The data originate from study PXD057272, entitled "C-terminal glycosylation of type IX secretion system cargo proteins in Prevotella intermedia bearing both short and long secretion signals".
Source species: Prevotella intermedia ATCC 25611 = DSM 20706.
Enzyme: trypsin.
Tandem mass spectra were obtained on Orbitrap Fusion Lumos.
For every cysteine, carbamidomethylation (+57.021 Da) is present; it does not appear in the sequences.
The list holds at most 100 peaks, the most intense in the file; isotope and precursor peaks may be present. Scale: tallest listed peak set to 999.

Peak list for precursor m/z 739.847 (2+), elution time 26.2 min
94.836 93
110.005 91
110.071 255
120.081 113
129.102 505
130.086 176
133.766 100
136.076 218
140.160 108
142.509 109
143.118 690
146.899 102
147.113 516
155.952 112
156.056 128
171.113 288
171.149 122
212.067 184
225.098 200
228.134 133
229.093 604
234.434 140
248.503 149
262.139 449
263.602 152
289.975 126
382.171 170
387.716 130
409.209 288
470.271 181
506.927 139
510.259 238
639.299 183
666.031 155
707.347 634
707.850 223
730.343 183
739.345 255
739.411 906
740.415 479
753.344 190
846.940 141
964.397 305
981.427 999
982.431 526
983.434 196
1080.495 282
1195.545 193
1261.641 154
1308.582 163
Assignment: GLNNVNNNETFDK (99%)
Modifications: none
Elemental formula: C61H95N19O24
Matched intensity: 53%
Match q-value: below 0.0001
Peak annotations:
120.081  F immonium
129.102  y(1)-H2O
130.086  y(1)-NH3
143.118  a(2)
147.113  y(1)
171.113  b(2)
228.134  LN internal
229.093  NN internal
262.139  y(2)
382.171  b(4)-NH3
409.209  y(3)
510.259  y(4)
639.299  y(5)
753.344  y(6)
964.397  y(8)-NH3
981.427  y(8)
982.431  y(8) M+1
983.434  y(8) M+2
1080.495  y(9)
1308.582  y(11)